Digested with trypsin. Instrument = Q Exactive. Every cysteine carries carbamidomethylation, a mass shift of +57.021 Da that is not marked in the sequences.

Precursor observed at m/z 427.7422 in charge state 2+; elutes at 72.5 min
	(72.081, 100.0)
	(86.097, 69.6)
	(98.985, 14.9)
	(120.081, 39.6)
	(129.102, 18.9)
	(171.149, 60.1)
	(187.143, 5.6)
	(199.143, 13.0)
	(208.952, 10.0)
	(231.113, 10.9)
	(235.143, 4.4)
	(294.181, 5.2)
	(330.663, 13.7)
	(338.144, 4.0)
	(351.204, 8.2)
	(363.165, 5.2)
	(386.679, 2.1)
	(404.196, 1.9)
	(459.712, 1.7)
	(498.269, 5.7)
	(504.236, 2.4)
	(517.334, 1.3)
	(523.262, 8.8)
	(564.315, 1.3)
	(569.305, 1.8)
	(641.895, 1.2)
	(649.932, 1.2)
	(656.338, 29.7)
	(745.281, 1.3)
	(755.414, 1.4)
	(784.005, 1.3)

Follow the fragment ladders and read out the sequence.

The precursor ion at m/z 427.7422 carries charge 2+, so its neutral mass is 853.470 Da.

Series: y; read from: C-terminus; start: water plus a proton (19.018):
y2 294.181: +275.163 = possibly F + K (order not shown)
y3 351.204: +57.023 = G
y4 498.269: +147.065 = F
y5 569.305: +71.036 = A
y6 656.338: +87.033 = S
y7 755.414: +99.076 = V
Remainder from the last y ion to MH+: 99.06 = V

Putting the steps together: VVSAFG{275.163}. This is not a full sequence.

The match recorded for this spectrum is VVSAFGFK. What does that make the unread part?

275.163 Da is FK, whose residues add up to 275.163.
Its calculated mass is 853.470 Da, and the precursor gives 853.470.

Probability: 0.99
Peaks accounted for:
* 294.181 = y2
* 351.204 = y3
* 498.269 = y4
* 569.305 = y5
* 656.338 = y6
* 755.414 = y7
* 199.143 = b2
* 129.102 = y1-H2O
* 171.149 = a2
* 363.165 = int. SAFG
* 72.081 = imm(V)
* 120.081 = imm(F)